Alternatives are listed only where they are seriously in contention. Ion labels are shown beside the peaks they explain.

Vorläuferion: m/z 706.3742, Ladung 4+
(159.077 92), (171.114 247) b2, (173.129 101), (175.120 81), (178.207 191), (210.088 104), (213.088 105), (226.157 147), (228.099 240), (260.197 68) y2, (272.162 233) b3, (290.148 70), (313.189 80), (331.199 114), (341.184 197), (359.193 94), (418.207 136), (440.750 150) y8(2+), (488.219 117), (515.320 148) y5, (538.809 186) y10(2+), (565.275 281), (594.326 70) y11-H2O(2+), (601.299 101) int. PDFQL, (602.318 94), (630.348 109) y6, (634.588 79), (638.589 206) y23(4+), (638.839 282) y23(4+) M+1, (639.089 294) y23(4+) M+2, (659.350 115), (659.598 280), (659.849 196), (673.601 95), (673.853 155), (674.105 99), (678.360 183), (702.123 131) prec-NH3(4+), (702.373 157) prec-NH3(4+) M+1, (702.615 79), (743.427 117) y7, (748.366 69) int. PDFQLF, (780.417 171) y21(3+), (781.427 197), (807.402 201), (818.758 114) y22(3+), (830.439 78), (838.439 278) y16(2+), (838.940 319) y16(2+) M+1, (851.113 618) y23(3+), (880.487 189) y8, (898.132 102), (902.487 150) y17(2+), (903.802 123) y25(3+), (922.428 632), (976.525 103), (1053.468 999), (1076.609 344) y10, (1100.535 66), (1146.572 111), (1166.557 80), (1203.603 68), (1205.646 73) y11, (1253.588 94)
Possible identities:
1. LGTPDFQLFKN(deam)GVAQEPVHLDSPAIK 0.80
2. LGTPDFQLFKNGVAQ(deam)EPVHLDSPAIK 0.15
The peaks do not settle the modification site.

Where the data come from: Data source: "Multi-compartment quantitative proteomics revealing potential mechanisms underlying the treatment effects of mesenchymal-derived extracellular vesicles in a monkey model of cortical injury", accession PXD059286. The biological source of the sample is Macaca mulatta. Aged female rhesus monkeys received a cortical injury to the hand area of primary motor cortex and were given intravenous vehicle (PBS) or mesenchymal stromal cell-derived extracellular vesicles; brain tissue, CSF and plasma proteomes were profiled over time. These runs are depleted plasma collected 14 days after injury, before the second infusion, from six monkeys. High Select depletion of abundant plasma proteins, detergent-cocktail extraction, precipitation and on-pellet trypsin digestion (SEPOD); nano-LC on 65 cm CSH C18 column, 180 min gradient, Orbitrap Fusion Lumos DDA, 240k MS1, HCD MS2 in Orbitrap. Sample details: material: depleted plasma; health: cortical injury of primary motor cortex; time: 14 days after injury (before second infusion). Cleaved with trypsin. Note that the data were acquired on Orbitrap Fusion Lumos with HCD fragmentation.